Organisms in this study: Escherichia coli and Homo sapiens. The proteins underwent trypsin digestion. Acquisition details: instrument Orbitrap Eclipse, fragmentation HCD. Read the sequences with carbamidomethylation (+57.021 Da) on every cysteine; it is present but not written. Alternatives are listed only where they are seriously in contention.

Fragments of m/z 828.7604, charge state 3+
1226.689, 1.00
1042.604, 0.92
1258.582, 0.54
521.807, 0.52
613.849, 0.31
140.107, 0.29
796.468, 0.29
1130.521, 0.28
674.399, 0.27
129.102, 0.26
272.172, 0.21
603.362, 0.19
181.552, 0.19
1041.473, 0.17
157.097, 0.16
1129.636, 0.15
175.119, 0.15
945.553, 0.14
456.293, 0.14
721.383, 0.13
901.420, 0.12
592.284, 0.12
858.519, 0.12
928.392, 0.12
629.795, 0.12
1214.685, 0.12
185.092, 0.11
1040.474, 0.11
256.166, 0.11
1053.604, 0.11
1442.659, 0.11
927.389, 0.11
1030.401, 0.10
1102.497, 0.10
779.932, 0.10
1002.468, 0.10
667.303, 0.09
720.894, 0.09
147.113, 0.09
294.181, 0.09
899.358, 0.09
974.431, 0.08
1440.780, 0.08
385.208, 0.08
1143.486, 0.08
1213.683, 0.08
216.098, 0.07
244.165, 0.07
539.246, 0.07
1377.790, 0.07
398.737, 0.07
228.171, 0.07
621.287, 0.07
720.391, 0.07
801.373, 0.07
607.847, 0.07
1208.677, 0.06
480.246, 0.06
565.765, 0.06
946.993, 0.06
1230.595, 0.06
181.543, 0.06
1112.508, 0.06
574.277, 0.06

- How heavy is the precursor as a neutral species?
  Subtract 1.00728 from the m/z and multiply the result by 3: 2483.259 Da.

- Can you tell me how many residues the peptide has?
  Number of residues: 23.

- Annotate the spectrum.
  175.12 y(1) +R; 272.17 y(2) +P; 456.29 y(3) +K[+56.0262]; 603.36 y(4) +F; 674.40 y(5) +A; 858.52 y(6) +K[+56.0262]; 945.55 y(7) +S; 1042.60 y(8) +P; 521.81 y(8)²⁺; 1129.64 y(9) +S; 1226.69 y(10) +P; 613.85 y(10)²⁺; 946.99 y(16)²⁺; 157.10 b(2) +GV; 592.28 b(7); 901.42 b(10) +PPD; 1002.47 b(11) +T; 1130.52 b(12) +Q; 565.77 b(12)²⁺; 1258.58 b(13) +Q; 629.80 b(13)²⁺; 1442.66 b(15) +PS; 1208.68 y(10)-H2O; 574.28 b(7)-H2O; 1112.51 b(12)-H2O; 621.29 b(13)-NH3²⁺; 129.10 a(2); 1230.60 a(13); 185.09 internal-PS; 228.17 internal-K[+56.0262]A-CO; 256.17 internal-K[+56.0262]A; 539.25 internal-PPDTQ; 667.30 internal-PPDTQQ

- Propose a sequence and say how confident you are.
  GVGSGPHPPDTQQPSPSK[+56.0262]AFK[+56.0262]PR (0.90)

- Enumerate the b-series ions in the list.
  b2, b7, b10, b11, b12, b13 and b15.

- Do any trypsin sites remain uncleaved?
  Zero.